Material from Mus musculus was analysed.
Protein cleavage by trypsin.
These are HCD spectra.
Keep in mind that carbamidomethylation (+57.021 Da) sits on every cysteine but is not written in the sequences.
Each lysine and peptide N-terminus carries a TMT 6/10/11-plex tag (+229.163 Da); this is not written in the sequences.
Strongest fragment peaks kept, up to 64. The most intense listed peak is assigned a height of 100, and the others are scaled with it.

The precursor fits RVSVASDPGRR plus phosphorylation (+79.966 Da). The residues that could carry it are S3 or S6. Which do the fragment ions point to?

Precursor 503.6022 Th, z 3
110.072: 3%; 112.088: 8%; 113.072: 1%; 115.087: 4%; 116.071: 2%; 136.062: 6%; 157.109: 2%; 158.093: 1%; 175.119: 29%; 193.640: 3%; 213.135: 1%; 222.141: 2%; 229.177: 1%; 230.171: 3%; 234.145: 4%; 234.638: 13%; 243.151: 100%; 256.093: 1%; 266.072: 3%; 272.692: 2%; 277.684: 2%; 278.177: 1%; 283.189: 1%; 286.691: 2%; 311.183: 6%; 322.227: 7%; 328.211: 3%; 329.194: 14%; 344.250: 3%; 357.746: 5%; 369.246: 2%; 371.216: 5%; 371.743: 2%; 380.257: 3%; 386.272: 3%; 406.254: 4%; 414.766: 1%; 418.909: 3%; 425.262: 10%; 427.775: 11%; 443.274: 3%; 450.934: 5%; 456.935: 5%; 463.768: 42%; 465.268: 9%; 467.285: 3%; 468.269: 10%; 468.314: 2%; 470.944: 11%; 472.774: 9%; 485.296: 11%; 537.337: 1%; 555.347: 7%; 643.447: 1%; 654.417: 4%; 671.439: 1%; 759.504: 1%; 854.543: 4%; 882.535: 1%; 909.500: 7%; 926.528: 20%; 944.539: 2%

It is S6, and not S3, that fits b3++ at 286.691, b5++ at 371.743 and b4 at 671.439. Position of the modification: S6. Written out: RVSVAS[+79.9663]DPGRR.

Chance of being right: 99%
Peak annotations:
ion	m/z
y1	175.12
y4	485.30
y4++	243.15
b1	386.27
b1++	193.64
b3++	286.69
b4	671.44
b5++	371.74
y1-H2O	157.11
y1-NH3	158.09
y3-NH3	371.22
y4-H2O	467.29
y4-NH3	468.27
y4-NH3++	234.64
b2-NH3	468.31
b3-NH3	555.35
b3-H2O++	277.68
b3-NH3++	278.18
b4-NH3	654.42
b6-H3PO4++	406.25
b7-H3PO4	926.53
b7-H3PO4++	463.77
a4	643.45
parent-H3PO4+++	470.94
int. PGR	311.18
immonium R-NH3	112.09
cleaved tag	230.17